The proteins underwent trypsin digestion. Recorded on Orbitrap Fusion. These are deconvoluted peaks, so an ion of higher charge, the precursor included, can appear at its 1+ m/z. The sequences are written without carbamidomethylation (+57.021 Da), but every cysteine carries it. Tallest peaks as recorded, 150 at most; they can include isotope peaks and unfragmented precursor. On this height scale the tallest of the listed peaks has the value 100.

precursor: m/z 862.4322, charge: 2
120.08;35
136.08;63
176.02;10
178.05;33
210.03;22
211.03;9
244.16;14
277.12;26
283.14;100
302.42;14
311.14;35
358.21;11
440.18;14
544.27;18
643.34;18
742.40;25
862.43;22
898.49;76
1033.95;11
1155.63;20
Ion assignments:
283.14	a(2)
898.49	y(9)
136.08	imm. Y
120.08	imm. F
311.14	b(2)
277.12	int. FE
742.40	y(7)
862.43	parent++
1155.63	y(12)
643.34	y(6)
544.27	y(5)
440.18	b(3)
244.16	y(2)
358.21	y(3)
ID: YFEESGIGVVVADNPK
Assignment confidence: 99%
Mods: none | Bonds covered: 9 of 15 | Stretches of unproven order: Y1-F2, S5-I7, G8-V9, A12-D13, P15-K16